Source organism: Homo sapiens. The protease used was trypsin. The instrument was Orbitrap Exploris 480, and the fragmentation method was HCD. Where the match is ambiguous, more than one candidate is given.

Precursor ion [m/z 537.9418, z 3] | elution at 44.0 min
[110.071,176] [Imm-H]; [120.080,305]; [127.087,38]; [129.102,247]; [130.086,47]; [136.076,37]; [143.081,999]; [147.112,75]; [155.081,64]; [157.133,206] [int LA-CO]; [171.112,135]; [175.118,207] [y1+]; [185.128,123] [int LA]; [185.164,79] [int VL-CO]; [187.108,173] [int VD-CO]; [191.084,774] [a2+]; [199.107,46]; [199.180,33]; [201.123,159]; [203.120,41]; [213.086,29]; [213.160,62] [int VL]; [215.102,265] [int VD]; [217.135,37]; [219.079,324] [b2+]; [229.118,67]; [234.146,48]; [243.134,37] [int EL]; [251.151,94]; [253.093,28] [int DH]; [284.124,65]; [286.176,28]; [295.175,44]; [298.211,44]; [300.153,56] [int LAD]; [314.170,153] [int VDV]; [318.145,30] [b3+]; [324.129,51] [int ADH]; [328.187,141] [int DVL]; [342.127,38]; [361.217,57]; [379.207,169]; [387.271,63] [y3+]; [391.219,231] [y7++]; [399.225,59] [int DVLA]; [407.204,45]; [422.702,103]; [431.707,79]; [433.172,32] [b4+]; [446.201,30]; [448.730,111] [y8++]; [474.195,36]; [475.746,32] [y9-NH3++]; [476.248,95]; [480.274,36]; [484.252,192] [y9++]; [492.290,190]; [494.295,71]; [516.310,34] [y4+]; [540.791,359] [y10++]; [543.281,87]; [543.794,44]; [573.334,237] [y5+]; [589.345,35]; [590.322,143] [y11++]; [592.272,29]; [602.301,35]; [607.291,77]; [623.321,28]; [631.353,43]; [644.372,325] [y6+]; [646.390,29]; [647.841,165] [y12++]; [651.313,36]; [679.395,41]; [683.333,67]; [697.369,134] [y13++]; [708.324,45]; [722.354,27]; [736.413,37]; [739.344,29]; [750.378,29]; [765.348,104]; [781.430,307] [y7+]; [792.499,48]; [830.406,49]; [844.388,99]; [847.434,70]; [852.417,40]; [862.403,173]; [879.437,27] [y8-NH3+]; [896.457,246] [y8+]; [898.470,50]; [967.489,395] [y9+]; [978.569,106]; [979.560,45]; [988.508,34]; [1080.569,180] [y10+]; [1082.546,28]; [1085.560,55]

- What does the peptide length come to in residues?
  The peptide has 15 residues.

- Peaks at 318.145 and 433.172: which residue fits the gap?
  The observed gap, 115.027, agrees with the residue mass of aspartate (D), 115.027.

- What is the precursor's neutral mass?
  From (m/z − 1.00728) × 3 we get 1610.804 Da.

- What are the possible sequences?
  SMVDVLADHAGELVR 99%
Another precursor seems to contribute: LHQLPFQPTPDELHFLSK (4+), giving y1+ 147.11, y2+ 234.15, b2+ 251.15, b3+ 379.21, b4+ 492.29, y4+ 494.30, b5+ 589.35, y5+ 631.35, b6+ 736.41, y8+ 988.51, y9+ 1085.56